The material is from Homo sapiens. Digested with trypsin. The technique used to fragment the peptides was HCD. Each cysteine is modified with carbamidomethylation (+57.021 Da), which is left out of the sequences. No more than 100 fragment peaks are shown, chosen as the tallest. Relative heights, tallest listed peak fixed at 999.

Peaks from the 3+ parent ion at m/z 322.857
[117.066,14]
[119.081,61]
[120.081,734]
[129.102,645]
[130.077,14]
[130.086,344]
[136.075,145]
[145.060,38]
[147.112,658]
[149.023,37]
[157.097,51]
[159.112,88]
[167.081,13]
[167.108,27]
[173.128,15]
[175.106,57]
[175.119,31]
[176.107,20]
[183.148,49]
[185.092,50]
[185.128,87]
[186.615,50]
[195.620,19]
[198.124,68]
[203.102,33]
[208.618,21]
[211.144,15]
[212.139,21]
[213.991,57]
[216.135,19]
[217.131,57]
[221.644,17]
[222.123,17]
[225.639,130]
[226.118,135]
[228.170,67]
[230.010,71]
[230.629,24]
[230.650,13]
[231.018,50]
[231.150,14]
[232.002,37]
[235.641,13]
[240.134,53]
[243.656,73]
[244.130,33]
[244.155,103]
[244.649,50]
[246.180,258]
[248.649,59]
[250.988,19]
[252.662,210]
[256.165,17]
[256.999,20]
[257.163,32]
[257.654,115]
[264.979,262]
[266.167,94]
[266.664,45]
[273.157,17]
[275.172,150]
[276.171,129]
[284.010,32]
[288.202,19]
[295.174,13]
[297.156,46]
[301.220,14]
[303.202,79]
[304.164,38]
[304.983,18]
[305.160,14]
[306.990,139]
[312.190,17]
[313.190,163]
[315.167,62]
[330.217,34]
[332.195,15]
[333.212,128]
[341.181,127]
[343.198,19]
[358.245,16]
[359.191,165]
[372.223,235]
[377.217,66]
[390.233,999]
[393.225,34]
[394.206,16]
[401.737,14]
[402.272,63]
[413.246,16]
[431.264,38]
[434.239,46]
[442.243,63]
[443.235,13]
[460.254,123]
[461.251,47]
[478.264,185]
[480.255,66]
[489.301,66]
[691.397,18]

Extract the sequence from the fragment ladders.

The neutral mass calculated from the precursor m/z 322.857 and charge 3+ is 965.549 Da.

y series, read from the C-terminus, starting from water plus a proton (19.018):
y1 147.112: +128.094 = K
y2 246.180: +99.068 = V
y3 333.212: +87.032 = S
y4 390.233: +57.021 = G
y5 489.301: +99.068 = V
y7 691.397: +202.096 = perhaps A + M, or T + T (order unknown)
How far from the last y ion to MH+? 275.16 = perhaps F + K (order unknown)

The b ions, taken from the N-terminus, build up from a proton (1.007):
b2 276.171: +275.164 = perhaps F + K (order unknown)
b3 377.217: +101.046 = T
b4 478.264: +101.047 = T

Reading, N- to C-terminus: [275.164 Da]TTVGSVK (unresolved stretches are given as masses).

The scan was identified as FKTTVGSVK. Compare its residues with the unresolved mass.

275.164 Da is FK, whose residues add up to 275.163.
The peptide's calculated mass is 965.555 Da.

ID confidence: 0.99
Fragment annotation:
* 147.112 = y(1)
* 246.180 = y(2)
* 333.212 = y(3)
* 167.108 = y(3)++
* 390.233 = y(4)
* 195.620 = y(4)++
* 489.301 = y(5)
* 691.397 = y(7)
* 276.171 = b(2)
* 377.217 = b(3)
* 478.264 = b(4)
* 129.102 = y(1)-H2O
* 130.086 = y(1)-NH3
* 228.170 = y(2)-H2O
* 372.223 = y(4)-H2O
* 186.615 = y(4)-H2O++
* 401.737 = y(8)-NH3++
* 130.077 = b(2)-NH3++
* 460.254 = b(4)-H2O
* 230.629 = b(4)-H2O++
* 117.066 = GS-CO internal
* 145.060 = GS internal
* 157.097 = VG internal
* 175.106 = TT-CO internal
* 185.092 = TT-H2O internal
* 203.102 = TT internal
* 226.118 = VGS-H2O internal
* 244.130 = VGS internal
* 343.198 = VGSV internal
* 359.191 = TTVG internal
* 120.081 = imm F